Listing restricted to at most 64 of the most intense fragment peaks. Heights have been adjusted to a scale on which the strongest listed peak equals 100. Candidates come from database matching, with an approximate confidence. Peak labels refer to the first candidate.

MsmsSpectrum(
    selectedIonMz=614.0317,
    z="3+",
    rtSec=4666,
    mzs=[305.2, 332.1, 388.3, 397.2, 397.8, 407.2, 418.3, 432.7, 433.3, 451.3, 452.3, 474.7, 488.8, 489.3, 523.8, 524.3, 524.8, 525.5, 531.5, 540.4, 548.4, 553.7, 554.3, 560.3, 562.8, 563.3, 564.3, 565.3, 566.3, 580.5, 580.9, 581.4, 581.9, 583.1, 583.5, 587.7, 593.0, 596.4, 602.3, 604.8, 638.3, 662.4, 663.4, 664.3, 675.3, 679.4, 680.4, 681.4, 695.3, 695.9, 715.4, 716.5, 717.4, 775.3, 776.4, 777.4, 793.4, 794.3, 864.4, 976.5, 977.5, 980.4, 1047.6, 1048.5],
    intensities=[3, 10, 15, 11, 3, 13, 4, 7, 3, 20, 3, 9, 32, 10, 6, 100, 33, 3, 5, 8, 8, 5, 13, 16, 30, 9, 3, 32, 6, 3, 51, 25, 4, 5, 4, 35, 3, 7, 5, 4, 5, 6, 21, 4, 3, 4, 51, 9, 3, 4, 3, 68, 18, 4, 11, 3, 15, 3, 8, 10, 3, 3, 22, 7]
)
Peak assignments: 451.3: y(1) +K[+304.2071]; 565.3: y(2) +N; 680.4: y(3) +D; 793.4: y(4) +L; 397.2: y(4)^2; 864.4: y(5) +A; 432.7: y(5)^2; 562.8: y(7)^2 +PY; 418.3: b(1) +[+304.2071]-L; 531.5: b(2) +L; 716.5: b(4) +GQ; 407.2: b(5)^2 +P; 976.5: b(6) +Y; 488.8: b(6)^2; 1047.6: b(7) +A; 524.3: b(7)^2; 580.9: b(8)^2 +L; 548.4: y(2)-NH3; 662.4: y(3)-H2O; 663.4: y(3)-NH3; 776.4: y(4)-NH3; 560.3: a(3); 554.3: y(7)-NH3^2 or y(7)-H2O^2; 452.3: y(1) isotope; 566.3: y(2) isotope; 664.3: y(3)-NH3 isotope; 681.4: y(3) isotope; 717.4: b(4) isotope; 777.4: y(4)-NH3 isotope; 794.3: y(4) isotope; 977.5: b(6) isotope; 1048.5: b(7) isotope
Peptide: [+304.2071]-LLGQPYALDNK[+304.2071] 99%
Mods: a TMTpro tag on the N-terminus and a TMTpro tag on K11
Theoretical neutral mass: 1839.0751 Da
Mass error: -1.0 ppm
Share of listed intensity explained: 71%
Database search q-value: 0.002
Protein match: Elongation factor Ts (tsf, A0A291QGI1)
Species: Streptomyces formicae
Precursor neutral mass: 1839.073 Da
Order not shown by the fragments: G3-Q4

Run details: Source organism: Streptomyces formicae. Sample conditions: material: whole-cell biomass; medium: SFM agar; time: 5 days growth. Proteins were cut into peptides with trypsin. For these measurements the instrument was Orbitrap Eclipse and fragmentation was done by CID. Expect fragment mass errors of up to 0.5 m/z.